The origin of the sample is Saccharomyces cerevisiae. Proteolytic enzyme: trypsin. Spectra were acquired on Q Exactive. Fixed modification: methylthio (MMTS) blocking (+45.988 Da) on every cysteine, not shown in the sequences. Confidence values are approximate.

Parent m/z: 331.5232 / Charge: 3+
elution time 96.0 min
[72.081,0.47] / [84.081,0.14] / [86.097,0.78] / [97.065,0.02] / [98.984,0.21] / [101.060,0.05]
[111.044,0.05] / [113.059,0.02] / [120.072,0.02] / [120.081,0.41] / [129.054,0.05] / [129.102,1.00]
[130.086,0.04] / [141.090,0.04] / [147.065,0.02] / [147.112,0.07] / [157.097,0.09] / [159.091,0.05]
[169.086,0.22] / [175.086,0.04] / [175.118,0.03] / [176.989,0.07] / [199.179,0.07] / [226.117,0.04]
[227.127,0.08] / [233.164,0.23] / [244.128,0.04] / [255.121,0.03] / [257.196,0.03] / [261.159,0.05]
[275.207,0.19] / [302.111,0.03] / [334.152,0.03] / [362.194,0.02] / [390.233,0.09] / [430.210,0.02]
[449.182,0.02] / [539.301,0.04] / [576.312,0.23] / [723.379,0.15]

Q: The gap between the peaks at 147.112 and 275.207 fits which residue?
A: Difference 128.095, in line with lysine (K) (residue mass 128.095).

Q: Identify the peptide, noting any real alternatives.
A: GVLFWDKK (firm, 99%)

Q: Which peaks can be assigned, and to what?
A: 72.081 [immonium V], 84.081 [immonium K-17], 86.097 [immonium L/I], 120.081 [immonium F], 129.102 [a2], 130.086 [y1-17], 147.112 [y1], 157.097 [b2], 159.091 [immonium W], 233.164 [internal LF-28], 244.128 [internal DK], 257.196 [y2-18], 261.159 [internal LF], 275.207 [y2], 302.111 [internal WD], 334.152 [internal FW], 362.194 [y5^2+], 390.233 [y3], 430.210 [internal WDK], 449.182 [internal FWD], 576.312 [y4], 723.379 [y5]

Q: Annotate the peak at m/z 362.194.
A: m/z 362.194 is y5^2+: the last 5 residues (FWDKK), charge 2+.